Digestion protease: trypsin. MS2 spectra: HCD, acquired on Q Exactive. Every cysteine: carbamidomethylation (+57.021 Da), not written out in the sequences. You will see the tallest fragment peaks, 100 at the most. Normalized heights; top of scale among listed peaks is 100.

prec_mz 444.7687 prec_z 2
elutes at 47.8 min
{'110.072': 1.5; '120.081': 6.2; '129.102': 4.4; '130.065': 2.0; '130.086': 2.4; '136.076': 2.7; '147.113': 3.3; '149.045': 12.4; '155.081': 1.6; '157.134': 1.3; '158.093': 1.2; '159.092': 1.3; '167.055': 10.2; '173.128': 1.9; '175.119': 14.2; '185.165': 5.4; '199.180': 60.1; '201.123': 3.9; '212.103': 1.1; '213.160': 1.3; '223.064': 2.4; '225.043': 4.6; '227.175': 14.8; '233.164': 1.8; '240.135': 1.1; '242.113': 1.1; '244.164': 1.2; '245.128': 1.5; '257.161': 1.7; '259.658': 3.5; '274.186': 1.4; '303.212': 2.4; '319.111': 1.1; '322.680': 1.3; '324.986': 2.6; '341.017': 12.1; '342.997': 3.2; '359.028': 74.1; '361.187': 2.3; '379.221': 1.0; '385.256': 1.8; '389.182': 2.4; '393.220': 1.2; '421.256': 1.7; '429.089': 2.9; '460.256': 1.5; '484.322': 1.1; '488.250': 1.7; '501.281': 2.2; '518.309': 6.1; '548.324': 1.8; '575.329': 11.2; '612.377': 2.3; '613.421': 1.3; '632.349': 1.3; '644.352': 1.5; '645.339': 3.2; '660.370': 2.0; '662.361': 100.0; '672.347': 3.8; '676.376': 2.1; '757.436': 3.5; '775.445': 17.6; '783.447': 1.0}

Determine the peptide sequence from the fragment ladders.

The neutral mass of the precursor (m/z 444.7687, 2+) is 887.523 Da.

The y series goes from the C-terminus, and its starting value is water plus a proton (19.018):
y1 175.119: +156.101 = R
y2 274.186: +99.067 = V
y3 421.256: +147.070 = F
y4 518.309: +97.053 = P
y5 575.329: +57.020 = G
y6 662.361: +87.032 = S
y7 775.445: +113.084 = L/I
From the last y ion to the whole peptide (MH+): 113.09 = L/I

Match: ILSGPFVR, calculated mass 887.523 Da. These steps cannot tell L from I.

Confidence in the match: high, 99%
Ions assigned: 175.119 y1 | 274.186 y2 | 421.256 y3 | 518.309 y4 | 259.658 y4^2+ | 575.329 y5 | 662.361 y6 | 775.445 y7 | 227.175 b2 | 158.093 y1-NH3 | 257.161 y2-NH3 | 501.281 y4-NH3 | 644.352 y6-H2O | 645.339 y6-NH3 | 322.680 y6-H2O^2+ | 757.436 y7-H2O | 379.221 y7-H2O^2+ | 199.180 a2 | 155.081 internal GP | 173.128 internal LS-CO | 201.123 internal LS | 242.113 internal SGP | 245.128 internal PF | 389.182 internal SGPF | 120.081 imm F